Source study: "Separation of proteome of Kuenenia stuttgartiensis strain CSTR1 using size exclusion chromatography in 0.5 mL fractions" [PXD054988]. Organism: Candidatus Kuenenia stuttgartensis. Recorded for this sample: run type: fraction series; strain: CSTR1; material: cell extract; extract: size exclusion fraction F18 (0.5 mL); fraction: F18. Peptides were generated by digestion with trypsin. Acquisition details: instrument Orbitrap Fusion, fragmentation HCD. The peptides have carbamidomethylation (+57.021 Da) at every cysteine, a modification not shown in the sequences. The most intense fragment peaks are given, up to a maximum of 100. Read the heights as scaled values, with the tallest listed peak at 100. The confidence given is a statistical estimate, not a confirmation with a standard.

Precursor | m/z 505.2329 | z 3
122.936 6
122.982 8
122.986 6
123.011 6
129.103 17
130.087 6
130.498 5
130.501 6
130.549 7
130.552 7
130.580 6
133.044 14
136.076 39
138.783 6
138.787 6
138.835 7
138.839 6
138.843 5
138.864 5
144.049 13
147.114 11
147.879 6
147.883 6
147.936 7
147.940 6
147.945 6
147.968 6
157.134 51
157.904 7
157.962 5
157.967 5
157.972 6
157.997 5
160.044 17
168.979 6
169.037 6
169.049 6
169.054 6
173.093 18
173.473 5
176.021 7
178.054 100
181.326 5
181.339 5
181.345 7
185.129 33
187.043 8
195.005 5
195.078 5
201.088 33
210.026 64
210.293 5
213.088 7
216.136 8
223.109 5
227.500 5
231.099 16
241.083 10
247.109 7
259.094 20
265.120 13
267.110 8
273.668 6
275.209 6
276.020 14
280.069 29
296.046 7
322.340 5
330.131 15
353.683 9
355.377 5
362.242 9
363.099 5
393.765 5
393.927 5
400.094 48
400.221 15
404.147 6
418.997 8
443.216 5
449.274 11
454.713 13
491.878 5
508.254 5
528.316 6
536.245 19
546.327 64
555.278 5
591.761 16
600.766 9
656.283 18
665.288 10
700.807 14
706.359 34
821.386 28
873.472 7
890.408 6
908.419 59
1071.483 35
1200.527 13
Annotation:
129.10,y1-H2O
130.09,y1-NH3
133.04,imm(C(cam))
136.08,imm(Y)
147.11,y1
157.13,a2
173.09,int. AE-CO
185.13,b2
201.09,int. AE
216.14,y4-H2O²⁺
231.10,int. EE-CO
241.08,int. EE-H2O
259.09,int. EE
273.67,y5²⁺
275.21,y2
330.13,int. AEE
353.68,y6²⁺
362.24,y3
363.10,int. SDC
400.22,int. PSSK
443.22,b4
449.27,y4
454.71,y8²⁺
528.32,y5-H2O
536.25,y9²⁺
546.33,y5
591.76,y10-H2O²⁺
600.77,y10²⁺
656.28,y11-H2O²⁺
665.29,y11²⁺
700.81,y12²⁺
706.36,y6
821.39,y7
890.41,y8-H2O
908.42,y8
1071.48,y9
1200.53,y10
Putative peptide: LAEEYSDCPSSKK (prob. 99%)
Mods: only the fixed ones | Calculated mass: 1512.6766 Da | Bond coverage: 12 of 12 | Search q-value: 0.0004 | Protein match: peptidylprolyl isomerase (surA, Q1PW67) | Location: 234-246 | Organism: Kuenenia stuttgartiensis | Precursor neutral mass: 1512.677 Da | Stretches of unproven order: none